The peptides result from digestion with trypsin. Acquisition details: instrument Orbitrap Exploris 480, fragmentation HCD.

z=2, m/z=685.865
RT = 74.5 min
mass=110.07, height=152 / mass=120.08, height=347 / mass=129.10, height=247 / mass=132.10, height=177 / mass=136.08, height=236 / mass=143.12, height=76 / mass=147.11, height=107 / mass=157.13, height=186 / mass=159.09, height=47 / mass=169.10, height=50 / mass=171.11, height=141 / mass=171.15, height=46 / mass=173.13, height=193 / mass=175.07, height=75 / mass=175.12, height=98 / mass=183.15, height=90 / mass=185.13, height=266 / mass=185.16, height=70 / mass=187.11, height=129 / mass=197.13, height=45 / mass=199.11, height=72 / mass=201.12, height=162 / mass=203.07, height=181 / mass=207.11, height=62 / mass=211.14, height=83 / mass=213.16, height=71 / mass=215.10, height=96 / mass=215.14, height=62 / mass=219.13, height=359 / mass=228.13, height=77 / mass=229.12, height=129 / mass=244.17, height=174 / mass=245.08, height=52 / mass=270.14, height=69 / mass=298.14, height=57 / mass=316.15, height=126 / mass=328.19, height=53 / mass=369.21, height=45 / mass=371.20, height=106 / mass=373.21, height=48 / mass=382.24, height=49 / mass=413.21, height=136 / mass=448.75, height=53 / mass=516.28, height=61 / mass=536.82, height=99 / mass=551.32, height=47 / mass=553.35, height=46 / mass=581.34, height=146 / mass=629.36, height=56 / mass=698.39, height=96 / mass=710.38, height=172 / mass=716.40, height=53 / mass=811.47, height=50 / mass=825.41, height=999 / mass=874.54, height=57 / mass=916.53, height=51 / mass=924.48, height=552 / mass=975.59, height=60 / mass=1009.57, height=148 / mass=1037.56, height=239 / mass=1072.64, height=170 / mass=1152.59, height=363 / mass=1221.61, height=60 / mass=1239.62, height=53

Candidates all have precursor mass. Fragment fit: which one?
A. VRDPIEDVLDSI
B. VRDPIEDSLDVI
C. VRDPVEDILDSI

A. b and y ion matches: 11 for A, 7 for B and 7 for C.

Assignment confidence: 0.99
Peak identities:
ion	m/z
y1	132.10
int. DS-CO	175.07
int. PI-CO	183.15
int. VL-CO	185.16
int. DV-CO	187.11
y2-H2O	201.12
int. DS	203.07
int. PI	211.14
int. VL	213.16
int. DV	215.10
y2	219.13
int. LD	229.12
int. ED	245.08
y3-H2O	316.15
int. DVL	328.19
b3	371.20
b7²⁺	413.21
a5	553.35
b5	581.34
b6	710.38
b7	825.41
b8	924.48
a9	1009.57
b9	1037.56
b10	1152.59
b11-H2O	1221.61
b11	1239.62